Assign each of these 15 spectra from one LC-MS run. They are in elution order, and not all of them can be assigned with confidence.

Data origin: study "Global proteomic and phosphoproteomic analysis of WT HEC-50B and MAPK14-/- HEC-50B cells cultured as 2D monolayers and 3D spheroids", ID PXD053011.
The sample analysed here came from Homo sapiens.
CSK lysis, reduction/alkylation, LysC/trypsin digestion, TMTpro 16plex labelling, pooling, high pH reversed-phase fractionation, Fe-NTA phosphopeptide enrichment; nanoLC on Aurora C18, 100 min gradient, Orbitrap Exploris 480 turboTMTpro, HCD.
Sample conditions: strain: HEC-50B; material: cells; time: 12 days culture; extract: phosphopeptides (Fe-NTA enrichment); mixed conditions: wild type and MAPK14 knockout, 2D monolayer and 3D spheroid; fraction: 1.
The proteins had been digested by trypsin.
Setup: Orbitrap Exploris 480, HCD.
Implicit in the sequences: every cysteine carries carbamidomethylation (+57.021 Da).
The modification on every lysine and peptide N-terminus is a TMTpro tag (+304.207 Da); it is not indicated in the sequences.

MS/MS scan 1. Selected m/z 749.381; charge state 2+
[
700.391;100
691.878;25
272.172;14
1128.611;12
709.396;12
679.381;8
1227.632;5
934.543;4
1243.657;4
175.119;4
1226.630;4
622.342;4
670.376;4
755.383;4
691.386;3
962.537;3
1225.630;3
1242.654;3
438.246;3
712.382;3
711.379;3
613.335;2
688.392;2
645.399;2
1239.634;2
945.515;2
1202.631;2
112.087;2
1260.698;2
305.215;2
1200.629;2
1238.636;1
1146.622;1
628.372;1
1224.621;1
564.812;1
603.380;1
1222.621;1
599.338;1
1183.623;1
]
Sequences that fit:
1. PSRPGYPS[Phospho]PR [80%]
Interpreted peaks:
[
700.391;100 precursor-H3PO4²⁺
691.878;25 ?
272.172;14 y(2)
1128.611;12 b(8)-H3PO4
709.396;12 ?
679.381;8 ?
1227.632;5 ?
934.543;4 a(6)
1243.657;4 ?
175.119;4 y(1)
1226.630;4 ?
622.342;4 ?
670.376;4 ?
755.383;4 y(7)-H3PO4
691.386;3 ?
962.537;3 b(6)
1225.630;3 ?
1242.654;3 ?
438.246;3 y(4)-H3PO4
712.382;3 ?
711.379;3 ?
613.335;2 b(9)-H3PO4²⁺
688.392;2 ?
645.399;2 b(3)
1239.634;2 ?
945.515;2 b(6)-NH3
1202.631;2 ?
112.087;2 imm(R-NH3)
1260.698;2 ?
305.215;2 whole tag
1200.629;2 ?
1238.636;1 ?
1146.622;1 ?
628.372;1 b(3)-NH3
1224.621;1 ?
564.812;1 b(8)-H3PO4²⁺
603.380;1 ?
1222.621;1 ?
599.338;1 ?
1183.623;1 ?
]

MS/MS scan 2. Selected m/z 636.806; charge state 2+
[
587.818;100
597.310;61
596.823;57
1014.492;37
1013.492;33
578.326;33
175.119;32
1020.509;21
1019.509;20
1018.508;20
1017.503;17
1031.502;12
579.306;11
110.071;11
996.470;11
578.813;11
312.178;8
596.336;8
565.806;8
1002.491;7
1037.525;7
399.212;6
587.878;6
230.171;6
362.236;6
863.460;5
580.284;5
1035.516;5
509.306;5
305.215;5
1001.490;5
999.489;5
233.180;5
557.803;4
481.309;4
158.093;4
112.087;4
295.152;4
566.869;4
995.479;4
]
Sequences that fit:
1. GFS[Phospho]PTSHR [99%]
Interpreted peaks:
[
587.818;100 precursor-H3PO4²⁺
597.310;61 y(5)
596.823;57 ?
1014.492;37 ?
1013.492;33 ?
578.326;33 b(3)-H3PO4
175.119;32 y(1)
1020.509;21 ?
1019.509;20 ?
1018.508;20 ?
1017.503;17 ?
1031.502;12 ?
579.306;11 y(5)-H2O
110.071;11 imm(H)
996.470;11 ?
578.813;11 ?
312.178;8 y(2)
596.336;8 ?
565.806;8 ?
1002.491;7 ?
1037.525;7 ?
399.212;6 y(3)
587.878;6 ?
230.171;6 ?
362.236;6 b(1)
863.460;5 b(6)-H3PO4
580.284;5 y(5)-NH3
1035.516;5 ?
509.306;5 b(2)
305.215;5 whole tag
1001.490;5 ?
999.489;5 ?
233.180;5 ?
557.803;4 ?
481.309;4 a(2)
158.093;4 y(1)-NH3
112.087;4 imm(R-NH3)
295.152;4 y(2)-NH3
566.869;4 ?
995.479;4 ?
]

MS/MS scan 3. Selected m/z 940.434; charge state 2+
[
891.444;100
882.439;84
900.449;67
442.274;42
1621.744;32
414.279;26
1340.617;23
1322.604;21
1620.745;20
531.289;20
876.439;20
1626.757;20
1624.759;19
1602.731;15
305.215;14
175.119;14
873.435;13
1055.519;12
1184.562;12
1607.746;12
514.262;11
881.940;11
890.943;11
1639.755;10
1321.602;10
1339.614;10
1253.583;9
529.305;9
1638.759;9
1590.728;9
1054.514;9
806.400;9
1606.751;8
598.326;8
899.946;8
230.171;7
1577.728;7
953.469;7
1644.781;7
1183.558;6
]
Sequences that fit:
1. HSS[Phospho]ETFSSTPSATR as its M+1 isotope [98%]
Interpreted peaks:
[
891.444;100 precursor-H3PO4²⁺ isotope
882.439;84 ?
900.449;67 ?
442.274;42 b(1)
1621.744;32 ?
414.279;26 a(1)
1340.617;23 y(13)-H3PO4 isotope
1322.604;21 ?
1620.745;20 ?
531.289;20 y(5)
876.439;20 ?
1626.757;20 ?
1624.759;19 ?
1602.731;15 ?
305.215;14 whole tag
175.119;14 y(1)
873.435;13 ?
1055.519;12 y(10) isotope
1184.562;12 y(11) isotope
1607.746;12 ?
514.262;11 y(5)-NH3
881.940;11 ?
890.943;11 precursor-H3PO4²⁺
1639.755;10 ?
1321.602;10 ?
1339.614;10 y(13)-H3PO4
1253.583;9 ?
529.305;9 b(2)
1638.759;9 ?
1590.728;9 ?
1054.514;9 y(10)
806.400;9 y(8)
1606.751;8 ?
598.326;8 b(3)-H3PO4
899.946;8 ?
230.171;7 ?
1577.728;7 ?
953.469;7 y(9)
1644.781;7 ?
1183.558;6 y(11)
]

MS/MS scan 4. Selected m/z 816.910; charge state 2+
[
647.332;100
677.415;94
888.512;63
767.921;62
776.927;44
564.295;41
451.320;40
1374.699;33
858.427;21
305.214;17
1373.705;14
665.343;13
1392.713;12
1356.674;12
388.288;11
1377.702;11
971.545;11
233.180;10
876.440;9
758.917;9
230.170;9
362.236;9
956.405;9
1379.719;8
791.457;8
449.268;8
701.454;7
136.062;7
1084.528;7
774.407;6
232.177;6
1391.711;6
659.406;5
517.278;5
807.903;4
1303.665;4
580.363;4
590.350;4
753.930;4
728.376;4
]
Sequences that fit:
1. GSDT[Phospho]PNPEK [99%]
Interpreted peaks:
[
647.332;100 b(4)-H3PO4
677.415;94 y(3)
888.512;63 y(5)
767.921;62 precursor-H3PO4²⁺
776.927;44 ?
564.295;41 b(3)
451.320;40 y(1)
1374.699;33 ?
858.427;21 b(6)-H3PO4
305.214;17 whole tag
1373.705;14 ?
665.343;13 ?
1392.713;12 ?
1356.674;12 ?
388.288;11 ?
1377.702;11 ?
971.545;11 y(6)-H3PO4
233.180;10 ?
876.440;9 ?
758.917;9 ?
230.170;9 ?
362.236;9 b(1)
956.405;9 b(6)
1379.719;8 ?
791.457;8 y(4)
449.268;8 b(2)
701.454;7 ?
136.062;7 ?
1084.528;7 b(8)-H3PO4
774.407;6 ?
232.177;6 ?
1391.711;6 ?
659.406;5 y(3)-H2O
517.278;5 ?
807.903;4 precursor-H2O²⁺
1303.665;4 ?
580.363;4 y(2)
590.350;4 ?
753.930;4 ?
728.376;4 ?
]

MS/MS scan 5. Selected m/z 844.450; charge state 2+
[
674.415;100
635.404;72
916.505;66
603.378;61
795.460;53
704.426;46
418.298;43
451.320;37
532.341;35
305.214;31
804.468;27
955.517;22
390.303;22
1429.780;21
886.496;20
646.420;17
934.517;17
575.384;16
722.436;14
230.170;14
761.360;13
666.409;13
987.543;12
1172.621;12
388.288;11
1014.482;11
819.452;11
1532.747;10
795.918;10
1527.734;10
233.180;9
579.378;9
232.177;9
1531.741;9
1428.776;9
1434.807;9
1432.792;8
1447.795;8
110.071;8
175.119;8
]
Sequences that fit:
1. INAAPDS[Phospho]PSK [99%]
Interpreted peaks:
[
674.415;100 b(4)
635.404;72 y(3)
916.505;66 y(6)-H3PO4
603.378;61 b(3)
795.460;53 precursor-H3PO4²⁺
704.426;46 y(4)-H3PO4
418.298;43 b(1)
451.320;37 y(1)
532.341;35 b(2)
305.214;31 whole tag
804.468;27 ?
955.517;22 b(7)-H3PO4
390.303;22 a(1)
1429.780;21 ?
886.496;20 b(6)
646.420;17 a(4)
934.517;17 ?
575.384;16 a(3)
722.436;14 ?
230.170;14 ?
761.360;13 ?
666.409;13 ?
987.543;12 y(7)-H3PO4
1172.621;12 y(9)-H3PO4
388.288;11 ?
1014.482;11 y(6)
819.452;11 y(5)-H3PO4
1532.747;10 ?
795.918;10 ?
1527.734;10 ?
233.180;9 ?
579.378;9 ?
232.177;9 ?
1531.741;9 ?
1428.776;9 ?
1434.807;9 ?
1432.792;8 ?
1447.795;8 ?
110.071;8 ?
175.119;8 ?
]

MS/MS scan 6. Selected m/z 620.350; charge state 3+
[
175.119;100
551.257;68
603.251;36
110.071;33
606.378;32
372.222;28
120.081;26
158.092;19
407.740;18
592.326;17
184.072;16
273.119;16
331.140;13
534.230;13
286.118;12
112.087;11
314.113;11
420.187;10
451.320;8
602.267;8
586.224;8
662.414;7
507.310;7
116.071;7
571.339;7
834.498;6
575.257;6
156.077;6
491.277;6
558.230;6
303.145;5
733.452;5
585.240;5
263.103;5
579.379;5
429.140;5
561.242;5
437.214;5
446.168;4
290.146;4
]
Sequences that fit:
1. TTVHAITAT[Phospho]QK [95%]
Interpreted peaks:
[
175.119;100 ?
551.257;68 ?
603.251;36 ?
110.071;33 imm(H)
606.378;32 b(3)
372.222;28 b(4)²⁺
120.081;26 ?
158.092;19 ?
407.740;18 b(5)²⁺
592.326;17 ?
184.072;16 ?
273.119;16 ?
331.140;13 ?
534.230;13 ?
286.118;12 ?
112.087;11 ?
314.113;11 ?
420.187;10 ?
451.320;8 y(1)
602.267;8 ?
586.224;8 ?
662.414;7 y(3)-H3PO4
507.310;7 b(2)
116.071;7 ?
571.339;7 ?
834.498;6 y(5)-H3PO4
575.257;6 ?
156.077;6 ?
491.277;6 ?
558.230;6 ?
303.145;5 ?
733.452;5 y(4)-H3PO4
585.240;5 ?
263.103;5 ?
579.379;5 y(2)
429.140;5 ?
561.242;5 ?
437.214;5 ?
446.168;4 ?
290.146;4 ?
]

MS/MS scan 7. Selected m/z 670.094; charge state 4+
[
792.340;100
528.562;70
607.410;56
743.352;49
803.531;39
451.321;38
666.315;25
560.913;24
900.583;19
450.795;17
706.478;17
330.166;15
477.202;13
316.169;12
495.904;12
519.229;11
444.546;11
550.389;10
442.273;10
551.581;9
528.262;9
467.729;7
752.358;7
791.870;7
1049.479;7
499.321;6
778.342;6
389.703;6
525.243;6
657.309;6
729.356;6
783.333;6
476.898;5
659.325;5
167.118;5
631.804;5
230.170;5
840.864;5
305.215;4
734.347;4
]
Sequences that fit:
1. HGCFQDGRS[Phospho]PGPPPPVGVK [99%]
Interpreted peaks:
[
792.340;100 b(11)²⁺
528.562;70 b(11)³⁺
607.410;56 y(3)
743.352;49 b(11)-H3PO4²⁺
803.531;39 y(5)
451.321;38 y(1)
666.315;25 b(9)-H3PO4²⁺
560.913;24 b(12)³⁺
900.583;19 y(6)
450.795;17 y(6)²⁺
706.478;17 y(4)
330.166;15 b(3)²⁺
477.202;13 b(9)³⁺
316.169;12 ?
495.904;12 ?
519.229;11 ?
444.546;11 ?
550.389;10 y(2)
442.273;10 b(1)
551.581;9 ?
528.262;9 ?
467.729;7 b(5)²⁺
752.358;7 ?
791.870;7 ?
1049.479;7 b(6)
499.321;6 y(7)²⁺
778.342;6 ?
389.703;6 ?
525.243;6 b(6)²⁺
657.309;6 ?
729.356;6 ?
783.333;6 b(11)-H2O²⁺
476.898;5 ?
659.325;5 b(3)
167.118;5 ?
631.804;5 b(8)²⁺
230.170;5 ?
840.864;5 b(12)²⁺
305.215;4 whole tag
734.347;4 ?
]

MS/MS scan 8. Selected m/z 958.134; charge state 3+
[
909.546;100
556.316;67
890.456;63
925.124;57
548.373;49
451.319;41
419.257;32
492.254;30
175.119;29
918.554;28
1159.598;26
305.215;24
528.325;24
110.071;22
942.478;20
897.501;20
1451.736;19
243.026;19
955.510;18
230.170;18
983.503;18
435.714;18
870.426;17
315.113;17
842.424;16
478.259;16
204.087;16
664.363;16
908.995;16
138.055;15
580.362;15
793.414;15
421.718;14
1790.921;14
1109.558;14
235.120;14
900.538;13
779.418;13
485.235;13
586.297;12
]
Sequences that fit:
1. NHPGCIPLEGPHSIS[Phospho]PETTVTSR as its M+2 isotope [80%]
2. NHPGCIPLEGPHS[Phospho]ISPETTVTSR as its M+2 isotope [5%]
Interpreted peaks, taking the likeliest candidate:
[
909.546;100 ?
556.316;67 b(2)
890.456;63 y(8)
925.124;57 ?
548.373;49 ?
451.319;41 ?
419.257;32 b(1)
492.254;30 b(6)²⁺
175.119;29 y(1)
918.554;28 ?
1159.598;26 y(11)-H3PO4
305.215;24 whole tag
528.325;24 a(2)
110.071;22 imm(H)
942.478;20 ?
897.501;20 ?
1451.736;19 ?
243.026;19 ?
955.510;18 a(6)
230.170;18 ?
983.503;18 b(6)
435.714;18 b(5)²⁺
870.426;17 b(5)
315.113;17 int. PGC
842.424;16 b(13)-NH3²⁺
478.259;16 ?
204.087;16 ?
664.363;16 y(6)
908.995;16 ?
138.055;15 ?
580.362;15 ?
793.414;15 ?
421.718;14 ?
1790.921;14 ?
1109.558;14 ?
235.120;14 ?
900.538;13 ?
779.418;13 ?
485.235;13 ?
586.297;12 ?
]

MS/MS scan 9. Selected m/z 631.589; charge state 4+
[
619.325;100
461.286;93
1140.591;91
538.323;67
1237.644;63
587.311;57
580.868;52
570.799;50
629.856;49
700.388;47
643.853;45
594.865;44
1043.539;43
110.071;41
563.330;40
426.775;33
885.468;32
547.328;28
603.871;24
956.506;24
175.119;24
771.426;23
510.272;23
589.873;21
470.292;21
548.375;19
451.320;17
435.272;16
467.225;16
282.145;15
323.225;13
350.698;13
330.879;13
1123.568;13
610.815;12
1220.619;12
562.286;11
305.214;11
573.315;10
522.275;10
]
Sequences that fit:
1. KDS[Phospho]PGIPPSANAHQLFR [99%]
Interpreted peaks:
[
619.325;100 y(11)²⁺
461.286;93 b(3)-H3PO4²⁺
1140.591;91 y(10)
538.323;67 b(5)-H3PO4²⁺
1237.644;63 y(11)
587.311;57 b(5)²⁺
580.868;52 ?
570.799;50 y(10)²⁺
629.856;49 ?
700.388;47 y(5)
643.853;45 b(6)²⁺
594.865;44 b(6)-H3PO4²⁺
1043.539;43 y(9)
110.071;41 imm(H)
563.330;40 y(4)
426.775;33 b(2)²⁺
885.468;32 y(7)
547.328;28 ?
603.871;24 ?
956.506;24 y(8)
175.119;24 y(1)
771.426;23 y(6)
510.272;23 b(3)²⁺
589.873;21 ?
470.292;21 ?
548.375;19 ?
451.320;17 ?
435.272;16 y(3)
467.225;16 int. PPSAN
282.145;15 int. PPS
323.225;13 ?
350.698;13 y(5)²⁺
330.879;13 ?
1123.568;13 y(10)-NH3
610.815;12 y(11)-NH3²⁺
1220.619;12 y(11)-NH3
562.286;11 y(10)-NH3²⁺
305.214;11 whole tag
573.315;10 ?
522.275;10 y(9)²⁺
]

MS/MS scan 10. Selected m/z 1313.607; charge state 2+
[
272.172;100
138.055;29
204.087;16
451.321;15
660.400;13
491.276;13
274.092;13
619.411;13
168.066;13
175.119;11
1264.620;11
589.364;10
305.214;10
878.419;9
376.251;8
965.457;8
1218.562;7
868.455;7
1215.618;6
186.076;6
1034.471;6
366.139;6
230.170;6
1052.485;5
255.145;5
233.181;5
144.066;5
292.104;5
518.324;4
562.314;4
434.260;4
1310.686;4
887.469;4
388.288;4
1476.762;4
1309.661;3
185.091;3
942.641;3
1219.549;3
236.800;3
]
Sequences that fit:
1. ADGGTGDSSPS[Phospho]PGSSLPSPLSDPR as its M+1 isotope [80%]
Interpreted peaks:
[
272.172;100 y(2)
138.055;29 ?
204.087;16 ?
451.321;15 ?
660.400;13 ?
491.276;13 b(2)
274.092;13 ?
619.411;13 ?
168.066;13 ?
175.119;11 y(1)
1264.620;11 ?
589.364;10 ?
305.214;10 whole tag
878.419;9 b(7)
376.251;8 b(1)
965.457;8 b(8)
1218.562;7 b(11)-H3PO4
868.455;7 y(8)
1215.618;6 ?
186.076;6 ?
1034.471;6 b(9)-H2O
366.139;6 ?
230.170;6 ?
1052.485;5 b(9)
255.145;5 y(2)-NH3
233.181;5 ?
144.066;5 ?
292.104;5 ?
518.324;4 ?
562.314;4 ?
434.260;4 ?
1310.686;4 ?
887.469;4 ?
388.288;4 ?
1476.762;4 ?
1309.661;3 y(13)
185.091;3 int. SP
942.641;3 ?
1219.549;3 ?
236.800;3 ?
]

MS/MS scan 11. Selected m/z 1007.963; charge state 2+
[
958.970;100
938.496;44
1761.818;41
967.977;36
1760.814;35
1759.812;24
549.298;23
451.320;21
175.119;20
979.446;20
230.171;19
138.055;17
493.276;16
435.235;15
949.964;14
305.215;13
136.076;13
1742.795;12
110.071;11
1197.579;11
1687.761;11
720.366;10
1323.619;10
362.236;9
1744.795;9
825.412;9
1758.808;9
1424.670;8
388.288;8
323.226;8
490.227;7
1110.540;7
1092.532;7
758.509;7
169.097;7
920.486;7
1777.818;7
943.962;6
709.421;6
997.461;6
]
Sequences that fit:
1. GMTGS[Phospho]SGDIFESSSLR [90%]
2. GMT[Phospho]GSSGDIFESSSLR [5%]
Interpreted peaks, taking the likeliest candidate:
[
958.970;100 precursor-H3PO4²⁺
938.496;44 y(8)
1761.818;41 ?
967.977;36 ?
1760.814;35 ?
1759.812;24 ?
549.298;23 y(5)
451.320;21 ?
175.119;20 y(1)
979.446;20 b(8)-H3PO4
230.171;19 ?
138.055;17 ?
493.276;16 b(2)
435.235;15 ?
949.964;14 ?
305.215;13 whole tag
136.076;13 ?
1742.795;12 ?
110.071;11 ?
1197.579;11 y(11)
1687.761;11 ?
720.366;10 b(5)-H3PO4
1323.619;10 y(13)-H3PO4
362.236;9 b(1)
1744.795;9 ?
825.412;9 y(7)
1758.808;9 ?
1424.670;8 y(14)-H3PO4
388.288;8 ?
323.226;8 ?
490.227;7 ?
1110.540;7 y(10)
1092.532;7 b(9)-H3PO4
758.509;7 ?
169.097;7 ?
920.486;7 y(8)-H2O
1777.818;7 ?
943.962;6 ?
709.421;6 ?
997.461;6 ?
]

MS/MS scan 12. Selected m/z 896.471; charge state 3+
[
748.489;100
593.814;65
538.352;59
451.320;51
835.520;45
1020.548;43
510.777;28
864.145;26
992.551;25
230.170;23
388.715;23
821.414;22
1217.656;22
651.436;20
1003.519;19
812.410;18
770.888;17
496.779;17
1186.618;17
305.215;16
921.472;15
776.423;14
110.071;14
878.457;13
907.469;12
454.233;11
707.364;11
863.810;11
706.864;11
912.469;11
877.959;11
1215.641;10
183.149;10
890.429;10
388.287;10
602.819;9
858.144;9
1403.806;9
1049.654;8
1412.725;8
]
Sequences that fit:
1. AERDMLPS[Phospho]PEQTLSPLSK [99%]
Interpreted peaks:
[
748.489;100 y(4)
593.814;65 b(8)-H3PO4²⁺
538.352;59 y(2)
451.320;51 y(1)
835.520;45 y(5)
1020.548;43 b(6)
510.777;28 b(6)²⁺
864.145;26 precursor-H3PO4³⁺ isotope
992.551;25 a(6)
230.170;23 ?
388.715;23 b(4)²⁺
821.414;22 b(12)-H3PO4²⁺
1217.656;22 ?
651.436;20 y(3)
1003.519;19 b(6)-NH3
812.410;18 ?
770.888;17 b(11)-H3PO4²⁺
496.779;17 ?
1186.618;17 b(8)-H3PO4
305.215;16 whole tag
921.472;15 b(14)-H3PO4²⁺
776.423;14 b(4)
110.071;14 ?
878.457;13 b(13)-H3PO4²⁺ isotope
907.469;12 b(5)
454.233;11 b(5)²⁺
707.364;11 b(10)-H3PO4²⁺ isotope
863.810;11 precursor-H3PO4³⁺
706.864;11 b(10)-H3PO4²⁺
912.469;11 ?
877.959;11 b(13)-H3PO4²⁺
1215.641;10 ?
183.149;10 ?
890.429;10 b(5)-NH3
388.287;10 ?
602.819;9 ?
858.144;9 ?
1403.806;9 y(10)
1049.654;8 y(7)
1412.725;8 b(10)-H3PO4
]

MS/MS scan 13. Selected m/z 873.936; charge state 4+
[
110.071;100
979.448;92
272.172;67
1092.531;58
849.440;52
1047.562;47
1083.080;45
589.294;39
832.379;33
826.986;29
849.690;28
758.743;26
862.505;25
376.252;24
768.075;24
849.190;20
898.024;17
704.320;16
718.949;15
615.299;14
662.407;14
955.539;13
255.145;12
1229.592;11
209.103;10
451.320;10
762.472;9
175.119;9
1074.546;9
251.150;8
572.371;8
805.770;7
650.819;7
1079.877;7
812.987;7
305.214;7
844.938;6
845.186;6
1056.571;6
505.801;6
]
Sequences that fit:
1. APVIRPGGTLGLSEAADS[Phospho]DAHLFQDSTEPR as its M+1 isotope [99%]
Interpreted peaks:
[
110.071;100 imm(H)
979.448;92 y(8)
272.172;67 y(2)
1092.531;58 y(9)
849.440;52 precursor-H3PO4⁴⁺ isotope
1047.562;47 b(19)-H3PO4²⁺
1083.080;45 b(20)-H3PO4²⁺
589.294;39 y(5)
832.379;33 y(7)
826.986;29 b(14)²⁺
849.690;28 precursor-H3PO4⁴⁺ 2nd isotope
758.743;26 ?
862.505;25 b(15)²⁺
376.252;24 b(1)
768.075;24 ?
849.190;20 precursor-H3PO4⁴⁺
898.024;17 b(16)²⁺
704.320;16 y(6)
718.949;15 b(12)²⁺
615.299;14 y(10)²⁺
662.407;14 b(11)²⁺
955.539;13 b(17)²⁺
255.145;12 y(2)-NH3
1229.592;11 y(10)
209.103;10 int. AH
451.320;10 ?
762.472;9 b(13)²⁺
175.119;9 y(1)
1074.546;9 ?
251.150;8 int. HL
572.371;8 b(3)
805.770;7 ?
650.819;7 y(11)²⁺
1079.877;7 ?
812.987;7 ?
305.214;7 whole tag
844.938;6 ?
845.186;6 ?
1056.571;6 ?
505.801;6 ?
]

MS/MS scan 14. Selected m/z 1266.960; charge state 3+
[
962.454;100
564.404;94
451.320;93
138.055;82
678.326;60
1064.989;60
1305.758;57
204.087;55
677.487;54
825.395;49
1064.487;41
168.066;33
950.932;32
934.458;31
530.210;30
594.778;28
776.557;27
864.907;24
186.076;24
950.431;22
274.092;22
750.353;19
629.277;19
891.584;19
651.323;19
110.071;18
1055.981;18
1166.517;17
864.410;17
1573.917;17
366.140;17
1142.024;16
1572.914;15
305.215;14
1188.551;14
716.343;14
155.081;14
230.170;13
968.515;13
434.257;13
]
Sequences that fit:
1. EEDFHPELES[Phospho]LDGDLDPGLPSTEDVILK as its M+1 isotope [99%]
Interpreted peaks:
[
962.454;100 b(5)
564.404;94 y(2)
451.320;93 y(1)
138.055;82 ?
678.326;60 b(3)
1064.989;60 b(16)-H3PO4²⁺ isotope
1305.758;57 y(9)
204.087;55 ?
677.487;54 y(3)
825.395;49 b(4)
1064.487;41 b(16)-H3PO4²⁺
168.066;33 ?
950.932;32 b(14)-H3PO4²⁺ isotope
934.458;31 a(5)
530.210;30 int. PSTED
594.778;28 b(7)²⁺
776.557;27 y(4)
864.907;24 b(12)-H3PO4²⁺ isotope
186.076;24 ?
950.431;22 b(14)-H3PO4²⁺
274.092;22 ?
750.353;19 b(10)-H3PO4²⁺
629.277;19 int. PSTEDV
891.584;19 y(5)
651.323;19 b(8)²⁺
110.071;18 imm(H)
1055.981;18 ?
1166.517;17 ?
864.410;17 b(12)-H3PO4²⁺
1573.917;17 y(12) isotope
366.140;17 ?
1142.024;16 ?
1572.914;15 y(12)
305.215;14 whole tag
1188.551;14 b(7)
716.343;14 ?
155.081;14 int. PG
230.170;13 ?
968.515;13 ?
434.257;13 b(1)
]

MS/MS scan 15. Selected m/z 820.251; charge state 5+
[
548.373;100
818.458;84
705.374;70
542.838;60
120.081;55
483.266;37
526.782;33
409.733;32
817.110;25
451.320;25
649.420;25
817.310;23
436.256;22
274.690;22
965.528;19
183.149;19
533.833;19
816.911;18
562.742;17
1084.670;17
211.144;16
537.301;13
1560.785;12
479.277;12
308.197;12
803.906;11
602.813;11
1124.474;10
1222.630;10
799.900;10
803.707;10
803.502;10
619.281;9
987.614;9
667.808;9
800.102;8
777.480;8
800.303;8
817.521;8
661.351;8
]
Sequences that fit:
1. SSPELFSS[Phospho]TVLPLPADSPTHQPLLLPPLQTPK as its M+1 isotope [55%]
2. SSPELFSST[Phospho]VLPLPADSPTHQPLLLPPLQTPK as its M+1 isotope [15%]
3. SSPELFSSTVLPLPADS[Phospho]PTHQPLLLPPLQTPK as its M+1 isotope [10%]
4. SSPELFS[Phospho]STVLPLPADSPTHQPLLLPPLQTPK as its M+1 isotope [5%]
Interpreted peaks, taking the likeliest candidate:
[
548.373;100 y(2)
818.458;84 b(5)
705.374;70 b(4)
542.838;60 y(7)²⁺
120.081;55 imm(F)
483.266;37 ?
526.782;33 ?
409.733;32 ?
817.110;25 ?
451.320;25 y(1)
649.420;25 y(3)
817.310;23 ?
436.256;22 int. PPLQ
274.690;22 y(2)²⁺
965.528;19 b(6)
183.149;19 int. LP-CO
533.833;19 y(7)-H2O²⁺
816.911;18 ?
562.742;17 ?
1084.670;17 y(7)
211.144;16 int. LP
537.301;13 int. PPLQT
1560.785;12 ?
479.277;12 b(2)
308.197;12 int. PLP
803.906;11 ?
602.813;11 ?
1124.474;10 ?
1222.630;10 b(9)-H3PO4
799.900;10 ?
803.707;10 ?
803.502;10 ?
619.281;9 ?
987.614;9 y(6)
667.808;9 ?
800.102;8 ?
777.480;8 y(4)
800.303;8 ?
817.521;8 ?
661.351;8 ?
]